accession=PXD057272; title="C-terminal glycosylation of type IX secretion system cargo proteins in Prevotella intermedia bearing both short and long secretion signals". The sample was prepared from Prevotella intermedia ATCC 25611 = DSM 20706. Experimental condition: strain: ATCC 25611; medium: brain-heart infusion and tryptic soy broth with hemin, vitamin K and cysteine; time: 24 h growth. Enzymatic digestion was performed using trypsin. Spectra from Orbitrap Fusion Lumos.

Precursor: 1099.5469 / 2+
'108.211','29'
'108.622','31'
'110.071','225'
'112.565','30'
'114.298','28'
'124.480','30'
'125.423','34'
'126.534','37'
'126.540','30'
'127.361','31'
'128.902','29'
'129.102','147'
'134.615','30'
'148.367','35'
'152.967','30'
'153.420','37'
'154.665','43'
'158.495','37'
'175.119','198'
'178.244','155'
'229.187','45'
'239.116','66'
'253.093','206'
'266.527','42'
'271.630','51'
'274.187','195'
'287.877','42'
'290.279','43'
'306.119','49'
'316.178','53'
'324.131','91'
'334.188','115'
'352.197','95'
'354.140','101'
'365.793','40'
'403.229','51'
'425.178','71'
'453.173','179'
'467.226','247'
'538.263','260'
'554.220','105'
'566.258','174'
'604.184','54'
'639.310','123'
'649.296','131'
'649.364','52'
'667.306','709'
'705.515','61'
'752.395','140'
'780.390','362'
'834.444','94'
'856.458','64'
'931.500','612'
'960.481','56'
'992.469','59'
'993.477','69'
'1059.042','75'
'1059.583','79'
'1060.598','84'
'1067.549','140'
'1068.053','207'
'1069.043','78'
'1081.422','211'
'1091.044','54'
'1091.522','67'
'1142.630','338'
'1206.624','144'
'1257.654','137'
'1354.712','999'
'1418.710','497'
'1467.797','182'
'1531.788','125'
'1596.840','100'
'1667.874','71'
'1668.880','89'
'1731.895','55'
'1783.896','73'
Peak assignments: Imm-H at 110.07, y1 at 175.12, internal TH at 239.12, internal HD at 253.09, y2 at 274.19, internal HDA at 324.13, b3-H2O at 334.19, b3 at 352.20, internal THD at 354.14, y3 at 403.23, internal THDA at 425.18, internal HDAE at 453.17, b4 at 467.23, b5 at 538.26, a6 at 639.31, b6-H2O at 649.30, y5 at 649.36, b6 at 667.31, a7 at 752.40, b7 at 780.39, y7 at 834.44, y8 at 931.50, b9 at 992.47, b9 isotope at 993.48, y9 at 1059.58, parent-CH4SO++ at 1067.55, parent-CH4SO++ isotope at 1068.05, parent-NH3++ at 1091.04, y10-CH4SO at 1142.63, y10 at 1206.62, y11-CH4SO at 1257.65, y12-CH4SO at 1354.71, y12 at 1418.71, y13-CH4SO at 1467.80, y13 at 1531.79, y14-CH4SO at 1596.84, y15-CH4SO at 1667.87, y15-CH4SO isotope at 1668.88, y15 at 1731.90
Matches:
1) LTHDAELPDM(+15.99)KPGQFVEVR [high]
Mods: oxidation on M10; Chemical formula: C96H152N26O31S; Calculated mass: 2197.0838 Da; Intensity explained: 77%; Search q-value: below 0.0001; Neutral mass: 2197.079 Da; Residues the ladder does not order: L1-H3, P8-D9, G13-Q14, F15-V16